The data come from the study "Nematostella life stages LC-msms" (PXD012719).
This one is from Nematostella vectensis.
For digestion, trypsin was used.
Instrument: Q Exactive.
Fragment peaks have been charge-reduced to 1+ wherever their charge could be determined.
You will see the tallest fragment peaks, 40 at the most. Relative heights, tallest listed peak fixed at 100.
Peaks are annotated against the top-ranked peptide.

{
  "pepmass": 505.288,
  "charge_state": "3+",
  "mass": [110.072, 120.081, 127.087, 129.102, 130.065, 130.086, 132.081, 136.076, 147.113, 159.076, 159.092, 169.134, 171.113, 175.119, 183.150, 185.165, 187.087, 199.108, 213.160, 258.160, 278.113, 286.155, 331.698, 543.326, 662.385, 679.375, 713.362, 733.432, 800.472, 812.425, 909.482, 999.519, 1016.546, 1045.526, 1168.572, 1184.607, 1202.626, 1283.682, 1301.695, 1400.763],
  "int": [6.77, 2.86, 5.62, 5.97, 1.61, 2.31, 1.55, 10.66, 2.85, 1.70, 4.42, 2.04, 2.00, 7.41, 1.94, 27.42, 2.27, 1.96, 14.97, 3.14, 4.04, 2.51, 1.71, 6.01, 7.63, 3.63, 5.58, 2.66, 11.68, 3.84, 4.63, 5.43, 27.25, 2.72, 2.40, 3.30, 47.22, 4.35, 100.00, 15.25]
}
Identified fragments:
| m/z | ion |
|---|---|
| 1301.695 | y11 |
| 1202.626 | y10 |
| 185.165 | a2 |
| 1016.546 | y9 |
| 1400.763 | y12 |
| 213.160 | b2 |
| 800.472 | y7 |
| 175.119 | y1 |
| 543.326 | y5 |
| 999.519 | y9-NH3 |
| 159.092 | imm W |
| 1283.682 | y11-H2O |
| 1184.607 | y10-H2O |
| 258.160 | internal-VW-CO |
| 286.155 | internal-VW |
| 159.076 | internal-SA |
Match: LVVWSETRPSALR (prob. 99%)
Formula: C68H112N20O19
Matched intensity: 76%
Measured neutral mass: 1512.842 Da